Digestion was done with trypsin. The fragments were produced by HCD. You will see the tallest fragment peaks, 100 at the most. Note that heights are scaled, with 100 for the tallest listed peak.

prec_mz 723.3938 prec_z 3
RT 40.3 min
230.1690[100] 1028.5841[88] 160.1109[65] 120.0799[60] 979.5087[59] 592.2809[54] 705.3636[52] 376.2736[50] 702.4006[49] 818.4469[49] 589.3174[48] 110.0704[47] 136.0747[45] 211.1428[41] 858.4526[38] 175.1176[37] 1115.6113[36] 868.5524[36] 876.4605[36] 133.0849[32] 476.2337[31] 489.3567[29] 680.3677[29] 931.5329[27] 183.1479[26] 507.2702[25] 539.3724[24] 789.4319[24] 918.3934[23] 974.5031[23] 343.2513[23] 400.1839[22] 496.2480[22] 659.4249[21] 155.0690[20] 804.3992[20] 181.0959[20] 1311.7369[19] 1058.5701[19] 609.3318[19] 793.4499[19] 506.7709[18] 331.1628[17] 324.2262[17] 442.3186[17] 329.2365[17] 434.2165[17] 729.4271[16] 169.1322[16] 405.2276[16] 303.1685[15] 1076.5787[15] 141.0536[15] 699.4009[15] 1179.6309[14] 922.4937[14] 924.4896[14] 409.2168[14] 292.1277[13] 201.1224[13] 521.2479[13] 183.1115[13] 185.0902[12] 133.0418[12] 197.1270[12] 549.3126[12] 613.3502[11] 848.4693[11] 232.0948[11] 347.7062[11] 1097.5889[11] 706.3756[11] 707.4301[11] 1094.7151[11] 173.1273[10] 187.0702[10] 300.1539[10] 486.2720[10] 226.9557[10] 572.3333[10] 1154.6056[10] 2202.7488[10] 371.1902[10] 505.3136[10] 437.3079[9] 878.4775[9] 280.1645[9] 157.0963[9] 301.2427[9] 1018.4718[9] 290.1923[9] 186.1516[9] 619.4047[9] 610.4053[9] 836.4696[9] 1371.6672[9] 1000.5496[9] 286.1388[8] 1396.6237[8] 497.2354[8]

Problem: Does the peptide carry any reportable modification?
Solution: Yes; a TMT 6/10/11-plex tag on the N-terminus.

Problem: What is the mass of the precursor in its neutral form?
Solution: The value is 2167.160 Da, the product of (m/z − 1.00728) and 3.

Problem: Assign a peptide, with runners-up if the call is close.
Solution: (+229.16)-MDLISSLSLGELALSFSR
Probability correct: 0.99

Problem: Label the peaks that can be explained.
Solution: 175.12 [y1]; 409.22 [y3]; 496.25 [y4]; 609.33 [y5]; 680.37 [y6]; 793.45 [y7]; 922.49 [y8]; 979.51 [y9]; 1179.63 [y11]; 476.23 [b2]; 589.32 [b3]; 702.40 [b4]; 789.43 [b5]; 876.46 [b6]; 1076.58 [b8]; 858.45 [b6-18]; 1058.57 [b8-18]; 848.47 [a6]; 300.15 [LGE internal]; 371.19 [GELA internal]; 120.08 [F immonium]; 230.17 [intact tag]